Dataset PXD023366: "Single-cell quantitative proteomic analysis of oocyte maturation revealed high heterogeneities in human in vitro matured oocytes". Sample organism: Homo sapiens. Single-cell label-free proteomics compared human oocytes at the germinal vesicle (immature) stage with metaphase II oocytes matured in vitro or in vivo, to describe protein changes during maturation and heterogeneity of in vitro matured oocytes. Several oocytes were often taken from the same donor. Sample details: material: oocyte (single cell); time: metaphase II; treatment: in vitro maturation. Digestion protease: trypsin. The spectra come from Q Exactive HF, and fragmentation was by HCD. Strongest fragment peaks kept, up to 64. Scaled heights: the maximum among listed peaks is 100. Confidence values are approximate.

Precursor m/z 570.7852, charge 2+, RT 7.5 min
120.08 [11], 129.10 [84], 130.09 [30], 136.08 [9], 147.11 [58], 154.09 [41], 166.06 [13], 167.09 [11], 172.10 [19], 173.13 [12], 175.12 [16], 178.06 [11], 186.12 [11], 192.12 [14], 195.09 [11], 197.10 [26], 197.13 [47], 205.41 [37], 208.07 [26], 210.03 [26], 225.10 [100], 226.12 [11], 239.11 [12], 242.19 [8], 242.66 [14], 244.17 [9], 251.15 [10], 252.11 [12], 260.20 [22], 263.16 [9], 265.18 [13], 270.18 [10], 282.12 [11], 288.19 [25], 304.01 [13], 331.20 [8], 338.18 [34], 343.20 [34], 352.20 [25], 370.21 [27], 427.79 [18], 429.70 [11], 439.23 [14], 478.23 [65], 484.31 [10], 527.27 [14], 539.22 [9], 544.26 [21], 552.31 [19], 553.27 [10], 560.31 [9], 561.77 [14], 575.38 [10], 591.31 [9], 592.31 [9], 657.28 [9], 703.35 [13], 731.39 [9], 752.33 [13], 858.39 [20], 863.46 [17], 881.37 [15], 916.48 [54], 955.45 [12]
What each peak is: y1 = 147.11, y2 = 260.20, y6 = 731.39, y8 = 916.48, y9++ = 527.27, b2 = 225.10, b3 = 282.12, b5 = 539.22, b7 = 752.33, b8 = 881.37, y1-H2O = 129.10, y1-NH3 = 130.09, y2-H2O = 242.19, a2 = 197.10
Peptide call: SHGQEVNELK (confidence 99%)
Mods: none; Molecular formula: C47H77N15O18; Protein match: Protein Spindly (SPDL1, Q96EA4); Protein's organism: Homo sapiens